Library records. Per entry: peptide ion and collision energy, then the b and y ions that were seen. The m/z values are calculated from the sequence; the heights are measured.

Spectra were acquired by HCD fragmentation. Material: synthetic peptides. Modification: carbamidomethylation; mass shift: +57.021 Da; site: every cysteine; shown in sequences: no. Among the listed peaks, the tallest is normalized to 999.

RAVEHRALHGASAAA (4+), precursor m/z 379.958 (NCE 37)
161.092 80 y2
228.146 20 b2
274.156 20 b7^3
297.161 20 b5^2
311.851 20 b8^3
327.214 50 b3
357.537 919 b9^3
375.212 210 b6^2
376.544 739 b10^3
400.223 90 b11^3
410.730 250 b7^2
429.234 50 b12^3
456.257 370 b4
467.272 999 b8^2
535.802 220 b9^2
564.313 320 b10^2
593.315 50 b5
599.831 100 b11^2
643.347 60 b12^2
749.417 10 b6
933.538 20 b8

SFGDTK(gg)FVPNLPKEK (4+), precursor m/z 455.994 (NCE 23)
147.113 20 y1
235.108 200 b2
251.155 20 y4^2
292.129 20 b3
357.878 20 y9^3
375.674 50 b6^2
407.156 50 b4
413.245 999 y7^2
438.591 50 y10^3
449.209 20 b7^2
462.779 180 y8^2
472.273 180 y11^3
498.743 20 b8^2
501.303 190 y4
508.204 40 b5
510.616 140 y12^3
529.623 789 y13^3
536.313 280 y9^2
578.646 90 y14^3
614.387 30 y5
657.382 40 y10^2
707.906 30 y11^2
728.430 50 y6
750.342 20 b6
825.483 270 y7
897.410 50 b7

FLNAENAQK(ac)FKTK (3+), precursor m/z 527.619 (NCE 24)
248.160 20 y2
261.160 130 b2
262.166 20 y4^2
375.203 20 b3
503.788 20 y8^2
523.324 10 y4
568.309 50 y9^2
603.828 120 y10^2
660.849 999 y11^2
667.349 10 b11^2
693.429 20 y5
717.391 160 y12^2
821.488 10 y6
1006.568 10 y8